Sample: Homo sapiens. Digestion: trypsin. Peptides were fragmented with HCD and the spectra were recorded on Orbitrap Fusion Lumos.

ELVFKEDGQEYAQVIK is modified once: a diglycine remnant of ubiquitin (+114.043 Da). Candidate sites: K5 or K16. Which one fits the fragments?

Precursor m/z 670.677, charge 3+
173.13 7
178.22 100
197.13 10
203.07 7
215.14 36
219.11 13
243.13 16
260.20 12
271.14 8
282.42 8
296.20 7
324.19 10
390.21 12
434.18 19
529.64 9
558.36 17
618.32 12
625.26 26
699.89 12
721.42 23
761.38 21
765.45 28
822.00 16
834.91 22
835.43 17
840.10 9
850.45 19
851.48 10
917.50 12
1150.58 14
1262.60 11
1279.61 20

The location is K5: ELVFK(gg)EDGQEYAQVIK. ion(s): y_6 at 721.42, y_7 at 850.45 and y_11 at 1279.61 | fits: K5 | does not fit: K16.

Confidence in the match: near certain
Fragment ions: [(215.14, "a_2"), (243.13, "b_2"), (260.20, "y_2"), (324.19, "b_3-H2O"), (558.36, "y_5"), (618.32, "VFK(gg)E internal"), (721.42, "y_6"), (761.38, "y_12++"), (834.91, "y_13++"), (850.45, "y_7"), (1150.58, "y_10"), (1262.60, "y_11-NH3"), (1279.61, "y_11")]